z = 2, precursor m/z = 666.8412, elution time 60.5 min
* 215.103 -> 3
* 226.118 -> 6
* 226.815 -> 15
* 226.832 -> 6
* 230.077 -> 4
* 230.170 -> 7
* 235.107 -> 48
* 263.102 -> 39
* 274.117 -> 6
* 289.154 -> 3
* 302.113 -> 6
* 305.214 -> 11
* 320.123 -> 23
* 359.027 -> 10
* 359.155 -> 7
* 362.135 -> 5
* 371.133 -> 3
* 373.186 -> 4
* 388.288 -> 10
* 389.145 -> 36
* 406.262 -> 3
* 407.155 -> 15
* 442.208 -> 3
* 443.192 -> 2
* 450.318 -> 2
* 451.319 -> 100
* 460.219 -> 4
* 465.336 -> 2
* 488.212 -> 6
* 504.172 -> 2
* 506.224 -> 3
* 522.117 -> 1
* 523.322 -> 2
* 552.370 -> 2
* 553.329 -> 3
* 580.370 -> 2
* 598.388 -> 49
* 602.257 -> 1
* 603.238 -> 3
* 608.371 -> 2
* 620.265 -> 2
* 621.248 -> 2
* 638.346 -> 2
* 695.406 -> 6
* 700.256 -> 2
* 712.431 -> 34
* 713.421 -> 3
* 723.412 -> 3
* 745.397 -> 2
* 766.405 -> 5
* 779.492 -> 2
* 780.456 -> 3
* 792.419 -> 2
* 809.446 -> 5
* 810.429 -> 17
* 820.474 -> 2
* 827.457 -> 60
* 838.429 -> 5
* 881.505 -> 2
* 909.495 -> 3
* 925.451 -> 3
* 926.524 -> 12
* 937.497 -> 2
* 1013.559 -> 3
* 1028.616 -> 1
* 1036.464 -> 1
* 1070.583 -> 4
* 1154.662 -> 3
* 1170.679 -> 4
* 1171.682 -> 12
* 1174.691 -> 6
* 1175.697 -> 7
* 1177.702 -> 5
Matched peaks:
| m/z | ion |
|---|---|
| 451.319 | y1 +K[TMTpro] |
| 598.388 | y2 +F |
| 712.431 | y3 +N |
| 827.457 | y4 +D |
| 926.524 | y5 +V |
| 1013.559 | y6 +S |
| 1070.583 | y7 +G |
| 263.102 | b2 +DF |
| 320.123 | b3 +G |
| 407.155 | b4 +S |
| 506.224 | b5 +V |
| 621.248 | b6 +D |
| 695.406 | y3-NH3 |
| 809.446 | y4-H2O |
| 810.429 | y4-NH3 |
| 909.495 | y5-NH3 |
| 302.113 | b3-H2O |
| 389.145 | b4-H2O |
| 488.212 | b5-H2O |
| 603.238 | b6-H2O |
| 235.107 | a2 |
| 215.103 | internal-VD |
| 230.077 | internal-DN |
| 359.155 | internal-GSVD |
| 305.214 | tag ion |
Candidate: DFGSVDNFK[TMTpro]
Assignment confidence: 99%
Formula: C54[13C]7H90N12[15N]2O19
Theoretical neutral mass: 1331.6682 Da
Error: -0.3 ppm
Bond coverage: 7 of 8
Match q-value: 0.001
Precursor neutral mass: 1331.668 Da
Order not fixed by the main ion series: D1-F2

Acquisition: Protease: trypsin. The data come from Orbitrap Fusion Lumos.